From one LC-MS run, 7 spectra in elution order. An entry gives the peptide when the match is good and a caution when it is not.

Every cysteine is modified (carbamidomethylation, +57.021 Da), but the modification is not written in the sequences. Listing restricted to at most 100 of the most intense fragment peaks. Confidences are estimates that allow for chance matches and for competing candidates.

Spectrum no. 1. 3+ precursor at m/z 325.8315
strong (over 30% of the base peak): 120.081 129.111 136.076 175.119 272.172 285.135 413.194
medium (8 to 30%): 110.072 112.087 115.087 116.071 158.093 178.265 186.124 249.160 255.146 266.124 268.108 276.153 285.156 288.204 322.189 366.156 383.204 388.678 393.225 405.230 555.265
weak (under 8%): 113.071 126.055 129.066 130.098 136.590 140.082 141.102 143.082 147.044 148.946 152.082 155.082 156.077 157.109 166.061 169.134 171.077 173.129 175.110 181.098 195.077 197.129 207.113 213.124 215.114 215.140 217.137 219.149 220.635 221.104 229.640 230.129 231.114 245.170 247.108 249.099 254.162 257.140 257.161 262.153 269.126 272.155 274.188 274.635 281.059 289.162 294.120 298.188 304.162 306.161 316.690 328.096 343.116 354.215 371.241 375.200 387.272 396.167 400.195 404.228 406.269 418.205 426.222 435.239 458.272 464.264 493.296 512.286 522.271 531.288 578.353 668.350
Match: no confident match
Precursor neutral mass: 974.473 Da

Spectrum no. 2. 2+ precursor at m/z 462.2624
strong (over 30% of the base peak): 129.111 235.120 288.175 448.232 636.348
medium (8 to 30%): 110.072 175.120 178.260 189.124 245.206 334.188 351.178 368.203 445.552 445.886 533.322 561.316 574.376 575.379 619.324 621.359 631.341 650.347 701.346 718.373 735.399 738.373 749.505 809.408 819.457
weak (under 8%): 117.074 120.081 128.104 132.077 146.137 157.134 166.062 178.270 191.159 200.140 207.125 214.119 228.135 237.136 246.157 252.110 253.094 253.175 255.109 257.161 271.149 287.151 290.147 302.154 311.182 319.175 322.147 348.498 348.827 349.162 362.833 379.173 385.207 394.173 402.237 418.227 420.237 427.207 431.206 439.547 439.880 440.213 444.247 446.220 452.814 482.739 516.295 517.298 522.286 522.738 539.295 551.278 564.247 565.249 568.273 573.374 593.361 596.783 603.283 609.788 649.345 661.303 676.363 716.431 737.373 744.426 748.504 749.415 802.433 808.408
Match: unidentified
Precursor neutral mass: 922.510 Da

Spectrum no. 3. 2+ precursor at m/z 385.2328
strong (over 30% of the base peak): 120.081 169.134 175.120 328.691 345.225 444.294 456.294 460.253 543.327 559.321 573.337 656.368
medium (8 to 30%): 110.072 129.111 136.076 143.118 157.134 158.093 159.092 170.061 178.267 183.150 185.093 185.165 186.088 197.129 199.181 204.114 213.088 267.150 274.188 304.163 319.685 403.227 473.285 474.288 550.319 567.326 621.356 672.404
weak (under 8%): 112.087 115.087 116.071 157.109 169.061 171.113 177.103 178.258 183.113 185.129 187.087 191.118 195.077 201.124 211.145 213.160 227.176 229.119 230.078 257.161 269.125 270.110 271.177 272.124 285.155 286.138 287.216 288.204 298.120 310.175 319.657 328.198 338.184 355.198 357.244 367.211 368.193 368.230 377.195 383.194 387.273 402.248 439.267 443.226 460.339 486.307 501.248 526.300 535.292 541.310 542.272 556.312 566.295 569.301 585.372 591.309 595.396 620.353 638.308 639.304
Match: LPDGIVR
P(correct): 0.95
PTMs: none | Precursor error: +2.2 ppm | Protein's organism: Rhizobium etli | Precursor neutral mass: 768.451 Da
Matched peaks:
175.120,y1
274.188,y2
387.273,y3
444.294,y4
559.321,y5
656.368,y6
328.691,y6++
211.145,b2
383.194,b4
157.109,y1-H2O
158.093,y1-NH3
257.161,y2-NH3
541.310,y5-H2O
319.685,y6-H2O++
183.150,a2
355.198,a4
270.110,int PDG
112.087,immonium R-NH3
Apparently also in the isolation window: FFAGAVR (2+, m/z 384.21): y3 345.225, y4 402.248, y5 473.285, y6 620.353

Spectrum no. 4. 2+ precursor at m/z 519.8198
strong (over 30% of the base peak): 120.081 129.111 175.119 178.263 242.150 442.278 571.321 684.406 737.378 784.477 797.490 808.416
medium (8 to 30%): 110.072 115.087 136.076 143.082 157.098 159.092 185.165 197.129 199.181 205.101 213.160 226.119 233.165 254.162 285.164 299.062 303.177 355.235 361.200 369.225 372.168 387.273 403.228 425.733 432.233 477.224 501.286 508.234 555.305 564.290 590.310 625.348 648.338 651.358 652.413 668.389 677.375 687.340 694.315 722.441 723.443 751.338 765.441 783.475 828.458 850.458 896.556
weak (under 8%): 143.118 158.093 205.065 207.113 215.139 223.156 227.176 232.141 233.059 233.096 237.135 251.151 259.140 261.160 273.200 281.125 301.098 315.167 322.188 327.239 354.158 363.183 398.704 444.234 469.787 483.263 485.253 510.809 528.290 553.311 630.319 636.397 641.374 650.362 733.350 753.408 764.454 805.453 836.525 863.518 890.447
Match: IAAVLPADLR
P(correct): 0.75
Precursor neutral mass: 1037.625 Da
Matched peaks:
175.119,y1
403.228,y3
571.321,y5
684.406,y6
783.475,y7
355.235,b4
158.093,y1-NH3
553.311,y5-H2O
327.239,a4
Apparently also in the isolation window: SFHIWPPR (2+, m/z 520.28): y3 369.225, b3 372.168, b4 485.253, y4 555.305, y5 668.389, y6 805.453

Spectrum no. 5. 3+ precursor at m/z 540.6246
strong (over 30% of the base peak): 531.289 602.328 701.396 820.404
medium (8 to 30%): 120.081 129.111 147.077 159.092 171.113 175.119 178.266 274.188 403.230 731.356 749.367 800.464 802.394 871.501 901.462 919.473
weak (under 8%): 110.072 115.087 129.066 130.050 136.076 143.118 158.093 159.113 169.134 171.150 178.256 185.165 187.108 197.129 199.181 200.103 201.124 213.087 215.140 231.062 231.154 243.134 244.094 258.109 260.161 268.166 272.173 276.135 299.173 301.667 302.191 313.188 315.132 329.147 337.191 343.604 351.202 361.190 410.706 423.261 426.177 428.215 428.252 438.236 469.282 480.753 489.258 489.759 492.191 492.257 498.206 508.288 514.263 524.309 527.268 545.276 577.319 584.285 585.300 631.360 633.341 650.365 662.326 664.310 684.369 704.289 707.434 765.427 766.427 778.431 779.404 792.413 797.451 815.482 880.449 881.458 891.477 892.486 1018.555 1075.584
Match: unknown
Precursor neutral mass: 1618.852 Da

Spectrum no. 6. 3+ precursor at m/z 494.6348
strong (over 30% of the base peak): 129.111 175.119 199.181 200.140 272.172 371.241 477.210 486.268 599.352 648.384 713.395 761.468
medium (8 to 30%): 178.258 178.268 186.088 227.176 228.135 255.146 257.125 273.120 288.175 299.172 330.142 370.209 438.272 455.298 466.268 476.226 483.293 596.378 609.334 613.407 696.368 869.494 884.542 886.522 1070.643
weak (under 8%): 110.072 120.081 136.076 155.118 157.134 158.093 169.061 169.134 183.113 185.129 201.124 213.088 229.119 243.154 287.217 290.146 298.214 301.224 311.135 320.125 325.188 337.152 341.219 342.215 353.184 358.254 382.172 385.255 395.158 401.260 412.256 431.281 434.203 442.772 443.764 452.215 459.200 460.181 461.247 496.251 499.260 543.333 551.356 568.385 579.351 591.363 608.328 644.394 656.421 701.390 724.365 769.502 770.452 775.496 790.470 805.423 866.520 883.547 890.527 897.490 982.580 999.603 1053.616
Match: no peptide assigned
Precursor neutral mass: 1480.883 Da

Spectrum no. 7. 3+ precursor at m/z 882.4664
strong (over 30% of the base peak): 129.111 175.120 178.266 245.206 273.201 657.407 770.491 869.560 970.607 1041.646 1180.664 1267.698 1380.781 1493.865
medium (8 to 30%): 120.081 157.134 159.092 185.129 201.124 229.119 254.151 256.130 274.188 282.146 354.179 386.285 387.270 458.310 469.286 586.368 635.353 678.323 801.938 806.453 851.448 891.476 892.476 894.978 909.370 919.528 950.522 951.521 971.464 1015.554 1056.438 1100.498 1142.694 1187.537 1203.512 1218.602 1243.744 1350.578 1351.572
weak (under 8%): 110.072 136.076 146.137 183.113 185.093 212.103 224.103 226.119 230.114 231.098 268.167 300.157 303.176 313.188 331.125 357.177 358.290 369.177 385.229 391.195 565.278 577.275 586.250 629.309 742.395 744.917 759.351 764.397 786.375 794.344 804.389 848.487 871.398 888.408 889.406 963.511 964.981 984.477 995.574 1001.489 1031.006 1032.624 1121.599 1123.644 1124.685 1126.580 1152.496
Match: not identified
Precursor neutral mass: 2644.377 Da

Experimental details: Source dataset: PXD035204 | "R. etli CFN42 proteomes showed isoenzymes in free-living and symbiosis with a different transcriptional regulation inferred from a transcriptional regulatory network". Material from Rhizobium etli CFN 42 was analysed. Cells lysed in urea/CHAPS, reduced, alkylated with IAA, ethanol-precipitated, lysines chemically acetylated, trypsin-digested, SDC removed; nano-LC-MS/MS on Orbitrap, MaxQuant label-free identification. Experimental condition: strain: CFN42; material: free-living cells; setting: free-living culture; time: 6 h growth; medium: minimal medium with ammonium chloride and succinate. Proteolysis was carried out with trypsin. Instrument: LTQ, HCD.